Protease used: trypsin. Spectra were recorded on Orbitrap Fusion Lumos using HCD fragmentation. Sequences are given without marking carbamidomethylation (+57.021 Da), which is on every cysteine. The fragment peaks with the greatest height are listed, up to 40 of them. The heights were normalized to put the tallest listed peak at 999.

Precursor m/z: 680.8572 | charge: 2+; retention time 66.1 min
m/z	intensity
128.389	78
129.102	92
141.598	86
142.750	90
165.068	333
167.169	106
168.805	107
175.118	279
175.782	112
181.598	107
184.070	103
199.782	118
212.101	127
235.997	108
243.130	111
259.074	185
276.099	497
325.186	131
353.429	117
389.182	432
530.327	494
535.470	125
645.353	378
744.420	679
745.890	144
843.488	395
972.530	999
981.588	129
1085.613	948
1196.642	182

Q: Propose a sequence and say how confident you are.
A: M[Oxidation]QLEVVDILER
Probability: 99%

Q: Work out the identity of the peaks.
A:
175.118  y1
212.101  b2-CH4SO
243.130  int(LE)
259.074  b2-NH3
276.099  b2
325.186  b3-CH4SO
389.182  b3
530.327  y4
645.353  y5
744.420  y6
843.488  y7
972.530  y8
1085.613  y9
1196.642  y10-NH3

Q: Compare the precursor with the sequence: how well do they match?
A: The error is -5.1 ppm relative to the theoretical m/z of 680.8607.

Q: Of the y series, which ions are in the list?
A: y1, y4, y5, y6, y7, y8 and y9.